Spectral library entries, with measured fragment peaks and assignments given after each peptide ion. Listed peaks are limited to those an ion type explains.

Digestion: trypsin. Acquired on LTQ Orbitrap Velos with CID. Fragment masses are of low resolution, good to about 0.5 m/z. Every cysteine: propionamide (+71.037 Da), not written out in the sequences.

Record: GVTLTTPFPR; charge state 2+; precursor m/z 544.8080
240.10[3] = b3-H2O|258.04[5] = b3|272.12[3] = y2|353.16[10] = b4-H2O|371.16[6] = b4|454.27[7] = b5-H2O|455.32[1] = b5-H2O isotope|457.82[16] = y8-H2O++|
466.80[23] = y8++|472.23[13] = b5|516.30[39] = y4|517.47[5] = y4 isotope|535.85[100] = p-H2O++|555.33[11] = b6-H2O|556.36[1] = b6-H2O isotope|573.32[14] = b6|
574.40[1] = b6 isotope|617.38[27] = y5|618.35[3] = y5 isotope|718.38[43] = y6|719.43[7] = y6 isotope|817.44[4] = b8|831.49[10] = y7|832.42[1] = y7 isotope|
932.56[7] = y8
Probability correct: 99%

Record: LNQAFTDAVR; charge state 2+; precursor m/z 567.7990
175.15[7] = y1|228.10[12] = b2|339.23[6] = b3-NH3|345.24[22] = y3|356.22[19] = b3|410.23[15] = b4-NH3|427.26[28] = b4|454.32[31] = y8++|
460.31[19] = y4|461.23[5] = y4 isotope|511.23[19] = y9++|561.35[37] = y5|658.39[5] = b6-NH3|675.50[6] = b6|708.42[100] = y6|709.44[18] = y6 isotope|
779.46[82] = y7|780.45[15] = y7 isotope|790.43[7] = b7|844.46[6] = b8-NH3|861.48[13] = b8|862.52[6] = b8 isotope|890.51[10] = y8-NH3|907.53[61] = y8|
908.53[11] = y8 isotope|943.51[5] = b9-NH3|960.54[8] = b9|1003.61[6] = y9-H2O
Probability correct: 99%

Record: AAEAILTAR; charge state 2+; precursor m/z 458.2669
143.08[7] = b2|175.11[9] = y1|229.18[4] = y2-NH3|246.15[34] = y2|272.11[23] = b3|329.24[2] = y3-H2O|343.19[68] = b4|347.23[93] = y3|
378.26[14] = y7-H2O++|387.29[43] = y7++|422.71[8] = y8++|438.31[15] = b5-H2O|442.33[22] = y4-H2O|449.27[100] = p-H2O++|551.37[3] = b6-H2O|569.37[87] = b6|
570.46[5] = b6 isotope|573.42[78] = y5|574.51[4] = y5 isotope|644.48[57] = y6|645.52[6] = y6 isotope|652.37[7] = b7-H2O|670.39[36] = b7|723.51[4] = b8-H2O|
741.54[5] = b8|773.53[41] = y7
Probability correct: 99%

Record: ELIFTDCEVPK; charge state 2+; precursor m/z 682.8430
215.11[7] = a2|243.10[7] = b2|244.14[22] = y2|338.19[9] = b3-H2O|343.22[5] = y3|356.23[12] = b3|475.31[5] = a4|485.26[6] = b4-H2O|
496.35[8] = y8-H2O++|503.26[6] = b4|505.27[20] = y8++|552.90[19] = y9-H2O++|561.63[32] = y9++|586.37[11] = b5-H2O|609.51[10] = y10-H2O++|646.39[14] = y5|
647.34[5] = y5 isotope|673.54[36] = p-H2O++|761.39[33] = y6|762.34[7] = y6 isotope|862.40[77] = y7|863.38[12] = y7 isotope|875.46[5] = b7-H2O|1009.46[100] = y8|
1010.47[20] = y8 isotope|1022.56[4] = b8|1121.47[49] = b9|1122.55[40] = y9|1123.65[8] = y9 isotope
Probability correct: 99%